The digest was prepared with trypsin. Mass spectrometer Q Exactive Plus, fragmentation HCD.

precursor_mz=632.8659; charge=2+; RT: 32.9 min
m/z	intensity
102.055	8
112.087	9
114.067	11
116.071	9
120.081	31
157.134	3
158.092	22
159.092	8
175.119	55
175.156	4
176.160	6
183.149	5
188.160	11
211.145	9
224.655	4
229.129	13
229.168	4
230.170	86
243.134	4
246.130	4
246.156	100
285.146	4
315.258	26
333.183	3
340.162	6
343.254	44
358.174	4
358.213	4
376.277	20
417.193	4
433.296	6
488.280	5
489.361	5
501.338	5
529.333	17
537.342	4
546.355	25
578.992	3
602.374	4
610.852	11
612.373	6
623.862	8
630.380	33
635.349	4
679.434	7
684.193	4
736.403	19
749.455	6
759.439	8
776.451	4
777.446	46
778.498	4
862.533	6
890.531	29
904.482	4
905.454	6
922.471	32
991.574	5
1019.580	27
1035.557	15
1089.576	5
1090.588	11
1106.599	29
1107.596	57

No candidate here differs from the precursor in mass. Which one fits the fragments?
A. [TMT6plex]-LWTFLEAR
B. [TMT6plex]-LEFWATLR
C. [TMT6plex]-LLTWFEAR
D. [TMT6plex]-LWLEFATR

[TMT6plex]-LWTFLEAR, candidate A.

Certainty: 99%
Peak identities:
| m/z | ion |
|---|---|
| 246.156 | y2 |
| 230.170 | intact tag |
| 175.119 | y1 |
| 777.446 | b4 |
| 343.254 | b1 |
| 630.380 | b3 |
| 922.471 | y7 |
| 120.081 | imm. F |
| 890.531 | b5 |
| 1019.580 | b6 |
| 315.258 | a1 |
| 158.092 | y1-NH3 |
| 736.403 | y6 |
| 529.333 | b2 |
| 229.129 | y2-NH3 |
| 112.087 | imm. R-NH3 |
| 102.055 | imm. E |
| 159.092 | imm. W |
| 623.862 | precursor-H2O++ |
| 759.439 | b4-H2O |
| 905.454 | y7-NH3 |
| 612.373 | b3-H2O |
| 862.533 | a5 |
| 749.455 | a4 |
| 991.574 | a6 |
| 501.338 | a2 |
| 488.280 | y4 |
| 635.349 | y5 |
| 358.174 | y3-NH3 |
| 243.134 | internal LE |